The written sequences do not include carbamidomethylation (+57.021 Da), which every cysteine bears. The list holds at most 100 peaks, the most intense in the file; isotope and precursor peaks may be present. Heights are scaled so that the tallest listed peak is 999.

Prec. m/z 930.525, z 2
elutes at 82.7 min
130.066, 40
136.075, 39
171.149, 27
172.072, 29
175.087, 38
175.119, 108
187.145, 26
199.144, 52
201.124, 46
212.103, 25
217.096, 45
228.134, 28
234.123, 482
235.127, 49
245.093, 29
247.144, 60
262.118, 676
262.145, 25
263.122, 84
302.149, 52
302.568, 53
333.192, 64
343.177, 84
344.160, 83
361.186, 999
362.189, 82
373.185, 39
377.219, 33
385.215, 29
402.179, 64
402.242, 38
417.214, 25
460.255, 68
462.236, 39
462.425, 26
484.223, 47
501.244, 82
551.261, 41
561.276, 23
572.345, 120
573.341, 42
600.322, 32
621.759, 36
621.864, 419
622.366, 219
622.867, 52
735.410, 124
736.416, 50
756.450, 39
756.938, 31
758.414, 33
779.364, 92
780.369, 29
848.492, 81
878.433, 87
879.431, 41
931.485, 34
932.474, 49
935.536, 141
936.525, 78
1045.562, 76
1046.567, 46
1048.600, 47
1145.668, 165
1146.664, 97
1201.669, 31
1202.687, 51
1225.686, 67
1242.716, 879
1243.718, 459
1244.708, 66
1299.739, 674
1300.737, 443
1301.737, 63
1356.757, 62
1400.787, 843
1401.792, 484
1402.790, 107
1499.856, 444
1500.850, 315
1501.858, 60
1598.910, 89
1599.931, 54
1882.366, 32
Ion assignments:
- y1 +R, 175.119
- y3 +NL, 402.242
- y5 +GL, 572.345
- y6 +Y, 735.410
- y7 +L, 848.492
- y8 +S, 935.536
- y9 +L, 1048.600
- y10 +P, 1145.668
- y11 +P, 1242.716
- y11^2, 621.864
- y12 +G, 1299.739
- y13 +T, 1400.787
- y14 +V, 1499.856
- y15 +V, 1598.910
- b2 +NF, 262.118
- b3 +V, 361.186
- b4 +V, 460.255
- y3-NH3, 385.215
- y11-NH3, 1225.686
- b2-NH3, 245.093
- b3-H2O, 343.177
- b3-NH3, 344.160
- b6-H2O, 600.322
- a2, 234.123
- a3, 333.192
- int(VV-CO), 171.149
- int(VV), 199.144
- int(VT), 201.124
- int(LN), 228.134
- int(FV), 247.144
- Y immonium, 136.075
- a2 iso1, 235.127
- b2 iso1, 263.122
- b3 iso1, 362.189
- y11^2 iso1, 622.366
- y11^2 iso2, 622.867
- y6 iso1, 736.416
- y10 iso1, 1146.664
- y11 iso1, 1243.718
- y12 iso1, 1300.737
- y12 iso2, 1301.737
- y13 iso1, 1401.792
- y13 iso2, 1402.790
- y14 iso1, 1500.850
- y14 iso2, 1501.858
First choice: NFVVTGPPLSLYGLNLR [0.99]
Modifications: none
Chemical formula: C87H138N22O23
Calculated mass: 1859.0305 Da
Backbone bonds with an ion: 13 of 16
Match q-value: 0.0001
Neutral mass: 1859.035 Da

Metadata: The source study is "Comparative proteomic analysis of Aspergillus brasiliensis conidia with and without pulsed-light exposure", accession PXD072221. Sample from Aspergillus brasiliensis CBS 101740. Sample conditions: strain: CBS 101740; material: conidia; treatment: untreated control; dose: 0 J/cm2. The sample was digested using trypsin. The mass spectrometer used for acquisition was Q Exactive HF.